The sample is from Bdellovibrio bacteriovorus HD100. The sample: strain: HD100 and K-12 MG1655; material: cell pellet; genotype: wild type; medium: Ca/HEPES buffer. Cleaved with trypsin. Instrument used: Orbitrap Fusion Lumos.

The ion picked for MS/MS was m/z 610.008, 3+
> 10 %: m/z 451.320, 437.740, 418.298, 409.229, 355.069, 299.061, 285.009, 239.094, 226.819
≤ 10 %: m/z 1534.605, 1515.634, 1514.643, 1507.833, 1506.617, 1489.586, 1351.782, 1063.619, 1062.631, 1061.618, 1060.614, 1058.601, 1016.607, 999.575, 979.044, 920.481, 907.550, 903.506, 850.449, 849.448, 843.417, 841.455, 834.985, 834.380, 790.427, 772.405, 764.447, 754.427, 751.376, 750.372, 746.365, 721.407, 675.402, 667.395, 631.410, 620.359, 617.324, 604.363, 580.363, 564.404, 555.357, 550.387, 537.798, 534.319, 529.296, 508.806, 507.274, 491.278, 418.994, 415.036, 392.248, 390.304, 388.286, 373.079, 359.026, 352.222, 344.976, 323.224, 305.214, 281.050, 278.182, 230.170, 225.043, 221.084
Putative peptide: [TMTpro]-IHFDGLSSSEK[TMTpro]
How sure: near certain
Could also be: nothing close
PTMs: a TMTpro tag on the N-terminus and a TMTpro tag on K11
Elemental formula: C69[13C]14H132N16[15N]4O25
Explained intensity: 23%
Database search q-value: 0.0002
Explained peaks:
b_2^2+: 278.182
whole tag: 305.214
a_1: 390.304
b_4^2+: 409.229
b_1: 418.298
b_5^2+: 437.740
y_1: 451.320
b_7^2+: 537.798
b_2: 555.357
y_2: 580.363
y_3: 667.395
y_4: 754.427
y_5: 841.455